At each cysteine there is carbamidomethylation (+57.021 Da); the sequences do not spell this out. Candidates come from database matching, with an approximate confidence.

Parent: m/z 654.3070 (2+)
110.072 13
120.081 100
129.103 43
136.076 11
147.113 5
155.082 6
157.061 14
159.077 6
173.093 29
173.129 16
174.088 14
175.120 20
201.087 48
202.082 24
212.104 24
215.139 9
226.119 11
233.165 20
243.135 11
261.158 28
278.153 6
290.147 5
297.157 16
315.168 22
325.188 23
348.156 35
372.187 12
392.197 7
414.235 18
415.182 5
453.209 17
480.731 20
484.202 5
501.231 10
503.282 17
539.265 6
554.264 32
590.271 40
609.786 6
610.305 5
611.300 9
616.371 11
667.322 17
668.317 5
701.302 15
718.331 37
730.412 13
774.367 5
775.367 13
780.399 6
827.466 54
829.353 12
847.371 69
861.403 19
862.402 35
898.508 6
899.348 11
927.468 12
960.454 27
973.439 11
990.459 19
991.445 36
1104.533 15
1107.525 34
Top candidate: AEFLEQHYDR, probability 99%
Modified residues: none | Chemical formula: C58H82N16O19 | Error: +4.0 ppm | Cleavages seen: 6 of 9 | Source protein: Calcium-binding protein 39 (CAB39, Q9Y376)
Peak annotations: y1+ = 175.120, y2+ = 290.147, y3+ = 453.209, y6+ = 847.371, y7+ = 960.454, y7++ = 480.731, y8+ = 1107.525, y8++ = 554.264, b2+ = 201.087, b3+ = 348.156, y6-H2O+ = 829.353, y6-H2O++ = 415.182, y9-H2O++ = 609.786, a2+ = 173.093, int LE-CO = 215.139, int FL-CO = 233.165, int LE = 243.135, int FL = 261.158, immonium H = 110.072, immonium F = 120.081, immonium Y = 136.076

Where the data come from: Sample source (organism): Homo sapiens. Fragmentation type: HCD.